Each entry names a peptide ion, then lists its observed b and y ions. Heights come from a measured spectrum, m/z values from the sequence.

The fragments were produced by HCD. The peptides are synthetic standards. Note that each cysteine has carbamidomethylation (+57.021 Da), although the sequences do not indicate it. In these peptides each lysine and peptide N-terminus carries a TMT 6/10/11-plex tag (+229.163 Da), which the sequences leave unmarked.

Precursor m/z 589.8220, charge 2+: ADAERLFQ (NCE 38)
147.0764	67	y1
294.1448	60	y2
301.2073	20	b1
386.7112	87	b5(2+)
416.2343	100	b2
443.2532	20	b6(2+)
487.2714	40	b3
516.7874	33	b7(2+)
563.3300	13	y4
616.3140	53	b4
763.4097	100	y6
878.4366	33	y7

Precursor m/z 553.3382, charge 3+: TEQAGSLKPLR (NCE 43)
175.1190	100	y1
288.2030	3	y2
331.2179	25	b1
371.7605	6	y4(2+)
385.2558	48	y3
428.3025	6	y5(2+)
460.2605	42	b2
471.8185	3	y6(2+)
500.3293	6	y7(2+)
535.8478	9	y8(2+)
588.3190	43	b3
599.8771	15	y9(2+)
637.3795	50	b8(2+)
659.3562	16	b4
664.3984	15	y10(2+)
685.9058	3	b9(2+)
716.3776	16	b5
803.4097	26	b6
855.5977	5	y5
916.4937	11	b7
942.6298	6	y6
999.6512	13	y7
1070.6884	10	y8
1198.7469	4	y9

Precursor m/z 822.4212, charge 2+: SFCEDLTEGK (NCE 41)
317.2022	60	b1
376.2757	21	y1
433.2972	46	y2
446.2529	4	y6(2+)
464.2707	23	b2
562.3398	20	y3
624.3013	20	b3
663.3875	17	y4
753.3439	15	b4
776.4716	16	y5
868.3708	100	b5
891.4985	7	y6
981.4549	13	b6
1020.5411	3	y7
1082.5026	5	b7
1180.5718	3	y8
1211.5452	3	b8

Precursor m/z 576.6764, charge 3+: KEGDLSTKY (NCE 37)
182.0812	9	y1
294.2177	5	b1(2+)
358.7390	12	b2(2+)
387.2497	3	b3(2+)
444.7632	100	b4(2+)
501.3052	11	b5(2+)
539.3391	11	y2
544.8212	13	b6(2+)
595.3451	8	b7(2+)
640.3867	13	y3
727.4188	27	y4
840.5028	47	y5
888.5191	19	b4
1001.6031	6	b5
1012.5513	14	y7
1088.6353	5	b6
1141.5939	10	y8

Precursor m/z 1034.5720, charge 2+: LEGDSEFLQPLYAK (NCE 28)
343.2543	19	b1
376.2757	34	y1
447.3128	28	y2
472.2969	23	b2
529.3184	3	b3
610.3762	25	y3
644.3453	56	b4
723.4603	3	y4
731.3773	6	b5
820.5130	100	y5
860.4199	18	b6
948.5716	21	y6
1007.4883	23	b7
1061.6556	12	y7
1120.5724	28	b8
1208.7241	12	y8
1248.6310	64	b9
1337.7666	4	y9
1424.7987	23	y10
1458.7678	7	b11
1539.8257	2	y11
1596.8470	7	y12
1621.8311	5	b12
1692.8682	4	b13
1725.8896	4	y13

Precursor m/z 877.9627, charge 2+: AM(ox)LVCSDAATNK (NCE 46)
301.2073	100	b1
376.2757	37	y1
448.2427	27	b2
490.3187	28	y2
561.3268	9	b3
591.3663	25	y3
660.3952	5	b4
662.4034	13	y4
733.4406	22	y5
848.4675	6	y6
935.4995	8	y7
1022.4848	1	b7
1095.5302	5	y8
1194.5986	1	y9